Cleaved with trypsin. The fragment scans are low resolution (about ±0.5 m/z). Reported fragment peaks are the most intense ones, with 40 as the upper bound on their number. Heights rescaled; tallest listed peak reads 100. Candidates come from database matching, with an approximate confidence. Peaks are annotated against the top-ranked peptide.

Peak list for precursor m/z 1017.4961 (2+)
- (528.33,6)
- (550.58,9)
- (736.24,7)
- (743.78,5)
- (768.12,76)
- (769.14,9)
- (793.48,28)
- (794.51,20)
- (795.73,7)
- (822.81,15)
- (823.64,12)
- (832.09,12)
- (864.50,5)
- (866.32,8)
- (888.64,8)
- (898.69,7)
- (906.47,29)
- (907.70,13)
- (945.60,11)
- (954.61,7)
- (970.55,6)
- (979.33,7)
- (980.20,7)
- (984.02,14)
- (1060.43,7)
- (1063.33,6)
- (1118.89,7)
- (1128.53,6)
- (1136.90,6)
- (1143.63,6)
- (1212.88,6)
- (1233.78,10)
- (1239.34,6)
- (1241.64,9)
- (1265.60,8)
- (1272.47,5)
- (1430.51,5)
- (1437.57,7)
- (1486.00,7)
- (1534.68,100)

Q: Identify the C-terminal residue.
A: Arginine (R)

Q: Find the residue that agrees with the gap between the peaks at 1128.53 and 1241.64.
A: Gap of 113.11 observed, consistent with residue mass 113.08 for leucine or isoleucine (L/I).

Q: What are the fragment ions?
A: 793.48 is y6, 906.47 is y7, 1265.60 is y10, 1437.57 is y12, 1534.68 is y13, 768.12 is y13²⁺, 832.09 is y14²⁺, 888.64 is y15²⁺, 1128.53 is b10, 1241.64 is b11, 822.81 is y14-H2O²⁺

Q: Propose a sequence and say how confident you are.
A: EEIQPGDM(ox)VIIDQFIDR, very high

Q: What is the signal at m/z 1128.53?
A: m/z 1128.53 is due to b10, that is, the first 10 residues (EEIQPGDMVI), charge 1+.

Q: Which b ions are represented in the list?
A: b10 and b11.